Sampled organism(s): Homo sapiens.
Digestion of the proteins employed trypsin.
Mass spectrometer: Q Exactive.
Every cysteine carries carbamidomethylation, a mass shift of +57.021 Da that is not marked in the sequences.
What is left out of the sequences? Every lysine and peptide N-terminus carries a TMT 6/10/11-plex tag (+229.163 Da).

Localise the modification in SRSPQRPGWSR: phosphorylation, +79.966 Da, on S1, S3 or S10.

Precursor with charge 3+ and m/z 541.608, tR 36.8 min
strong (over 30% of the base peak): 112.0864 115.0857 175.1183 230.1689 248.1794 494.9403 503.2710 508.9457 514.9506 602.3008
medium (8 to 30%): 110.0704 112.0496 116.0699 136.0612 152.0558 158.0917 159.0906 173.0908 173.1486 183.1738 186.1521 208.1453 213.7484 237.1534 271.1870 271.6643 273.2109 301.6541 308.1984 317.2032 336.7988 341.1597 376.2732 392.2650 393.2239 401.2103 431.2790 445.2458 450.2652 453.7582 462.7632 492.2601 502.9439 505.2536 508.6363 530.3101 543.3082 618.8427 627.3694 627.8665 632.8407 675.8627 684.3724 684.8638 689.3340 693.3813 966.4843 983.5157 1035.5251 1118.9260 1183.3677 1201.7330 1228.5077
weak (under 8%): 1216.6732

There is a fit between b(2)++ at 237.1534 and b(1) at 317.2032 and S3, and none between b(2)++ at 237.1534 and b(1) at 317.2032 and S1. The modification must be on S3, not on S10, to fit y(5)++ at 301.6541, y(8)++ at 492.2601 and y(5) at 602.3008. The peptide is SRS[Phospho]PQRPGWSR, with the modification on S3.

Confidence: 0.99
Matched peaks: 175.1183 is y(1), 505.2536 is y(4), 602.3008 is y(5), 301.6541 is y(5)++, 983.5157 is y(8), 492.2601 is y(8)++, 317.2032 is b(1), 237.1534 is b(2)++, 158.0917 is y(1)-NH3, 966.4843 is y(8)-NH3, 271.6643 is b(3)-H3PO4++, 675.8627 is b(10)-H3PO4++, 508.9457 is p-H3PO4+++, 341.1597 is int PGW, 112.0864 is Imm-R-NH3, 159.0906 is Imm-W, 230.1689 is intact tag